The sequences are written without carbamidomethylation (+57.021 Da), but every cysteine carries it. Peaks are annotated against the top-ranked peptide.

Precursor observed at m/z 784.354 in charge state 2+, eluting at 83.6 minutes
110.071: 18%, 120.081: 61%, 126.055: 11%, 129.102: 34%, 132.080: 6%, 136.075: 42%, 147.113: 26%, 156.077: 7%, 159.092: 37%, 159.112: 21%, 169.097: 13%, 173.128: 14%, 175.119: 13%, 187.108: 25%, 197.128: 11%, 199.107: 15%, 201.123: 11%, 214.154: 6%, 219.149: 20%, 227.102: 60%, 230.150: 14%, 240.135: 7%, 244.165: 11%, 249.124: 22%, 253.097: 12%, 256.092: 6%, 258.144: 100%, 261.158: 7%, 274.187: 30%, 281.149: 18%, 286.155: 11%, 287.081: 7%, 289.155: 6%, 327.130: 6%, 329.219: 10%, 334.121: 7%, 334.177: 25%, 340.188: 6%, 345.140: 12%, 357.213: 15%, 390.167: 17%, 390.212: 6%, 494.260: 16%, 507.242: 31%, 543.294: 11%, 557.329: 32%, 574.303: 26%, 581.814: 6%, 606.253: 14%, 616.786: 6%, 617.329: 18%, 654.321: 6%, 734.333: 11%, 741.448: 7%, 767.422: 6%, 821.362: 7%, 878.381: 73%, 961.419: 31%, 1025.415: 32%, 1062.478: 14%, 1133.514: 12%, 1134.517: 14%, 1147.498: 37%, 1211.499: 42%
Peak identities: y1-H2O at 129.102 | y1 at 147.113 | imm. W at 159.092 | a3 at 230.150 | b3-H2O at 240.135 | b3 at 258.144 | a4 at 329.219 | b4 at 357.213 | y3 at 390.212 | b5 at 543.294 | y5 at 574.303 | y10 2+ at 606.253 | y6 at 734.333 | y7 at 821.362 | y8 at 878.381 | y9-CH4SO at 961.419 | y9 at 1025.415 | y10-CH4SO at 1147.498 | y10 at 1211.499
Putative peptide: SGIVWM[Oxidation]GSCPSGWK (very high)
Modifications: oxidation on M6
Calculated monoisotopic mass: 1566.6959 Da
Intensity explained: 42%
Backbone bonds with an ion: 9 of 13
Precursor neutral mass: 1566.693 Da
Specificity: one end was not made by the enzyme
Residues the ladder does not order: S1-I3, P10-S11, G12-W13

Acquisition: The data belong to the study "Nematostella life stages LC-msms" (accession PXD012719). Species: Nematostella vectensis. Digestion enzyme: trypsin. MS/MS on Q Exactive, fragmentation by HCD.